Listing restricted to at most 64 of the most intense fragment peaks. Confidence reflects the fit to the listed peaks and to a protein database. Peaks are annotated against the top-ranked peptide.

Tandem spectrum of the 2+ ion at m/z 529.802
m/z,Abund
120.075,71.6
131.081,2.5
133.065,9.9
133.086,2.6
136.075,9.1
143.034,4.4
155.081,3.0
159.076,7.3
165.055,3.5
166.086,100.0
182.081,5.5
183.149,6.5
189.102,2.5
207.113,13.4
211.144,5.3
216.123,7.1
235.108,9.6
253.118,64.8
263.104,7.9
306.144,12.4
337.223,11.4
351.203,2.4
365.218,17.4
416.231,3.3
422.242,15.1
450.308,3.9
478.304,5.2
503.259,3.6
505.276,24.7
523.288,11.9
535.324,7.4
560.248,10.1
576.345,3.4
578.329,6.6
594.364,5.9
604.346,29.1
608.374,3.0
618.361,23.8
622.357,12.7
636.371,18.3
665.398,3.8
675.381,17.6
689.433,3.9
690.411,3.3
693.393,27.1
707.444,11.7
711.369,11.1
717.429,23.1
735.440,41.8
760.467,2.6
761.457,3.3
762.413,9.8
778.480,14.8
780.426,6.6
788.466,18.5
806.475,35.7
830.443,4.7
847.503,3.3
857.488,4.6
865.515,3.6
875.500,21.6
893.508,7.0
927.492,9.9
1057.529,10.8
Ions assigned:
m/z 166.086: y1 +F
m/z 253.118: y2 +S
m/z 211.144: b2 +LP
m/z 365.218: b4 +GP
m/z 478.304: b5 +L
m/z 535.324: b6 +G
m/z 636.371: b7 +T
m/z 735.440: b8 +V
m/z 806.475: b9 +A
m/z 893.508: b10 +S
m/z 235.108: y2-H2O
m/z 306.144: y3-H2O
m/z 830.443: y9-H2O
m/z 927.492: y10-H2O
m/z 618.361: b7-H2O
m/z 717.429: b8-H2O
m/z 788.466: b9-H2O
m/z 875.500: b10-H2O
m/z 183.149: a2
m/z 337.223: a4
m/z 450.308: a5
m/z 608.374: a7
m/z 707.444: a8
m/z 778.480: a9
m/z 865.515: a10
m/z 131.081: internal-GT-CO
m/z 155.081: internal-PG
m/z 159.076: internal-GT
m/z 422.242: internal-PGPLG
m/z 523.288: internal-PGPLGT
Sequence: LPGPLGTVASF
Certainty: 99%
Chemical formula: C50H79N11O14 | Theoretical neutral mass: 1057.5808 Da | Matched intensity: 60% | Measured neutral mass: 1057.589 Da | Residues the ladder does not order: L1-P2, G3-P4

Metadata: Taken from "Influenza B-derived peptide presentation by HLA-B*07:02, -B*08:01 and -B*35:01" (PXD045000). The sample analysed here came from Homo sapiens. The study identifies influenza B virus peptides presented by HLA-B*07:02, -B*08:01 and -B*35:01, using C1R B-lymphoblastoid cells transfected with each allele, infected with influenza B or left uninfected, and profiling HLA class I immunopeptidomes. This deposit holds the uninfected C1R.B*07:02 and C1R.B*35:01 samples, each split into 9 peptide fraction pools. Experimental condition: strain: C1R.B*35:01; material: B-lymphoblastoid cells; genotype: transfected with HLA-B*35:01; treatment: uninfected; extract: HLA class I peptides immunopurified with W6/32 antibody; fraction: pool 4. The peptides were analyzed without enzymatic digestion. The measurements were made on Q Exactive.